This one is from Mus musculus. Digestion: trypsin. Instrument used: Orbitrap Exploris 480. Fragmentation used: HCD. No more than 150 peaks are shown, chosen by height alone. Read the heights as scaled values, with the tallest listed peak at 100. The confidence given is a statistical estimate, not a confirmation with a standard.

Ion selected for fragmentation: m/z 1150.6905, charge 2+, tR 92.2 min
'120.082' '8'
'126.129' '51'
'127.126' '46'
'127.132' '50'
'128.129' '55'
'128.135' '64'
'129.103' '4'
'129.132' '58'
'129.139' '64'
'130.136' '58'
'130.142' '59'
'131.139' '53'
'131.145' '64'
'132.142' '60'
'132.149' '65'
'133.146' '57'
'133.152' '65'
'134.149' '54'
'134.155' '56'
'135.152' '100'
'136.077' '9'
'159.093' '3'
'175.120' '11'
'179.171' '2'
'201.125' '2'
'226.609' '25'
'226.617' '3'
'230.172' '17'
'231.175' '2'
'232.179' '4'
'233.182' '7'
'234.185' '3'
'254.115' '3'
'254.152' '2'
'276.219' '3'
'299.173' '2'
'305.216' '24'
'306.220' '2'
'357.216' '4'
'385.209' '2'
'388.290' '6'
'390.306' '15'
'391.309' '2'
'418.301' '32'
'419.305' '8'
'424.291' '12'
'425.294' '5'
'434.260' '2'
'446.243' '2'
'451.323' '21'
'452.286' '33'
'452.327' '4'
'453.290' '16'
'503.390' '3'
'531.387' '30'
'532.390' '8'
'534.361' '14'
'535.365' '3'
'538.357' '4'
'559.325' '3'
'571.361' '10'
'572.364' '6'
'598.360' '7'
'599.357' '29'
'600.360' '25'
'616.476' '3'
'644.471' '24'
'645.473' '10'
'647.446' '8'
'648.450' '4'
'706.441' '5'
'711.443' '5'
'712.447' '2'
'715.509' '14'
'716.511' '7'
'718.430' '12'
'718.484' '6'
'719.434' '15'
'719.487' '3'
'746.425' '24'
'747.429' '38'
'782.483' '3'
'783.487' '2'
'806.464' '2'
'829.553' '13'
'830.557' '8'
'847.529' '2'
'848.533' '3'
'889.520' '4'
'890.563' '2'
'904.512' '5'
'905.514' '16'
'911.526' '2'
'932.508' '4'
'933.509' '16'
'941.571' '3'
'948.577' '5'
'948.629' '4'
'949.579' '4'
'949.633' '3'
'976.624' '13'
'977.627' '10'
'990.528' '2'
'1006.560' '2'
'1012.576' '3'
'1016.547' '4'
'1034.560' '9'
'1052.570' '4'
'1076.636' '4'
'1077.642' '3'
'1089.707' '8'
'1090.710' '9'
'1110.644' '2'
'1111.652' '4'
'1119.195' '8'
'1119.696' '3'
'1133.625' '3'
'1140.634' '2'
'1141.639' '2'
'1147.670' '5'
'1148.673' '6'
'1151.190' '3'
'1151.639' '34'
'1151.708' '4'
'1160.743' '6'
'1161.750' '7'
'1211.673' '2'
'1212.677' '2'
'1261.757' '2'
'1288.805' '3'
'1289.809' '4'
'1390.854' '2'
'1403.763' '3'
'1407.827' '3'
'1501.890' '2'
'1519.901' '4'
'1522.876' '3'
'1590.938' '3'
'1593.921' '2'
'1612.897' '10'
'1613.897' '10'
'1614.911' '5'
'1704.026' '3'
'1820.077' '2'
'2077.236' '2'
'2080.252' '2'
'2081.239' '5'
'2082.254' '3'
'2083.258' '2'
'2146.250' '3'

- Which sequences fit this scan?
  (tmtpro)-ILLANFLAQTEALM(ox)K(tmtpro) [0.99]

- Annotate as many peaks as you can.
  451.323 = y1, 598.360 = y2, 711.443 = y3, 782.483 = y4, 911.526 = y5, 1012.576 = y6, 1140.634 = y7, 1211.673 = y8, 418.301 = b1, 531.387 = b2, 644.471 = b3, 715.509 = b4, 829.553 = b5, 976.624 = b6, 1089.707 = b7, 1160.743 = b8, 1288.805 = b9, 534.361 = y2-CH4SO, 647.446 = y3-CH4SO, 718.484 = y4-CH4SO, 847.529 = y5-CH4SO, 948.577 = y6-CH4SO, 1076.636 = y7-CH4SO, 1147.670 = y8-CH4SO, 1407.827 = y10-CH4SO, 390.306 = a1, 503.390 = a2, 616.476 = a3, 948.629 = a6, 299.173 = LAN internal, 446.243 = LANF internal, 120.082 = imm(F), 305.216 = cleaved tag, 126.129 = tag reporter, 127.126 = tag reporter, 127.132 = tag reporter, 128.129 = tag reporter, 128.135 = tag reporter, 129.132 = tag reporter, 129.139 = tag reporter, 130.136 = tag reporter, 130.142 = tag reporter, 131.139 = tag reporter, 131.145 = tag reporter, 132.142 = tag reporter, 132.149 = tag reporter, 133.146 = tag reporter, 133.152 = tag reporter, 134.149 = tag reporter, 134.155 = tag reporter, 135.152 = tag reporter, 306.220 = cleaved tag isotope, 391.309 = a1 isotope, 419.305 = b1 isotope, 452.327 = y1 isotope, 532.390 = b2 isotope, 535.365 = y2-CH4SO isotope, 645.473 = b3 isotope, 648.450 = y3-CH4SO isotope, 712.447 = y3 isotope, 716.511 = b4 isotope, 719.487 = y4-CH4SO isotope, 783.487 = y4 isotope, 830.557 = b5 isotope, 949.579 = y6-CH4SO isotope, 949.633 = a6 isotope, 977.627 = b6 isotope, 1077.642 = y7-CH4SO isotope, 1090.710 = b7 isotope, 1141.639 = y7 isotope, 1148.673 = y8-CH4SO isotope, 1161.750 = b8 isotope, 1212.677 = y8 isotope, 1289.809 = b9 isotope

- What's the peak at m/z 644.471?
  m/z 644.471 is assigned as b3, that is, the first 3 residues (ILL), charge 1+.

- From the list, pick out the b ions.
  b1, b2, b3, b4, b5, b6, b7, b8 and b9.